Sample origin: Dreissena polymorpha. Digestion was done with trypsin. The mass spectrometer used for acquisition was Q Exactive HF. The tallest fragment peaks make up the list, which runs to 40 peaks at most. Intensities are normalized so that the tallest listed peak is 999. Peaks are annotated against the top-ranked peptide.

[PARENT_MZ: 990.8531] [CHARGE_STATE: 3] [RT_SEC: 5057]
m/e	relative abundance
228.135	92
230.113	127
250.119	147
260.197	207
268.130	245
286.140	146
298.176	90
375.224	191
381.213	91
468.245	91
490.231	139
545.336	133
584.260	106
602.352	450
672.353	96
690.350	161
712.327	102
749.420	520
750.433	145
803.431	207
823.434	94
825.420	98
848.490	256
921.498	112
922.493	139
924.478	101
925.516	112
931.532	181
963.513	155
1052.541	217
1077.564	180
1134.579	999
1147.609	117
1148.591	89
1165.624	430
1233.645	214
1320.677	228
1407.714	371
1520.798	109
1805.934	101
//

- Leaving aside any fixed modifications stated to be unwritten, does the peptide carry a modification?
  No modifications to list.

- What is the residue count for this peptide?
  Residues: 28.

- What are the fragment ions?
  y2 = 260.197, y3 = 375.224, y5 = 545.336, y6 = 602.352, y7 = 749.420, y8 = 848.490, y9 = 963.513, y10 = 1077.564, y11 = 1134.579, y12 = 1233.645, y13 = 1320.677, y14 = 1407.714, y15 = 1520.798, y18 = 1805.934, b7 = 823.434, b8 = 924.478, b9 = 1052.541, b10 = 1165.624, b10-18 = 1147.609, b10-17 = 1148.591, int GGL = 228.135, int TQ = 230.113, int PTS-18 = 268.130, int PTS = 286.140, int PLS = 298.176, int PLSYTQ = 690.350

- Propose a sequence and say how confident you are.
  SFKPLSYTQLPTSLSSVGNDVFGGLDLK, confident

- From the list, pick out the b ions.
  b7, b8, b9 and b10.

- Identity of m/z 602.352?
  m/z 602.352, ion y6, the last 6 residues (GGLDLK), charge 1+.